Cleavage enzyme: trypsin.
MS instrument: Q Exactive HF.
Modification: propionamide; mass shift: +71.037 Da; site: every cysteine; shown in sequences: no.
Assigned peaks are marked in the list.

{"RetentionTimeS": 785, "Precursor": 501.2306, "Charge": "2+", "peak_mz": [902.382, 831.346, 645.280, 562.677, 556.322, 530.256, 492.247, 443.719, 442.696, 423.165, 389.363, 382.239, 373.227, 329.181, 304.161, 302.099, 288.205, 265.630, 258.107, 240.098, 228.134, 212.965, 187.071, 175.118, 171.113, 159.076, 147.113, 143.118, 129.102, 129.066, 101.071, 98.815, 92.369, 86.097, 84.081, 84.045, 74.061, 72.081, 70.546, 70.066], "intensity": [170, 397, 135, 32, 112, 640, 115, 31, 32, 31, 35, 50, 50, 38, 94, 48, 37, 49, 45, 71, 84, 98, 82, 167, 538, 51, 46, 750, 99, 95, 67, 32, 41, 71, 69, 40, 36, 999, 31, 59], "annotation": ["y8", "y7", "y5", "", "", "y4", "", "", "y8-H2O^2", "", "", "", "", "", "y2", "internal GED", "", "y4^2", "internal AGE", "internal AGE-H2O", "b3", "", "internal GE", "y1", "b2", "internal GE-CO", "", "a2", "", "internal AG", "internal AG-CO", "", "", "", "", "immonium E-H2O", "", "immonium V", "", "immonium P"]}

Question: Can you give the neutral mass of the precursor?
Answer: Using (m/z − 1.00728) × 2, the mass is 1000.447 Da.

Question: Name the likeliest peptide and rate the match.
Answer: {"VAGEDPEER": 0.99}

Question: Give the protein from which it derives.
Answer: NBAS subunit of NRZ tethering complex (NBAS, A0A3Q1MF39), residues 1048 to 1056.

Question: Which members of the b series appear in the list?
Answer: b2 and b3.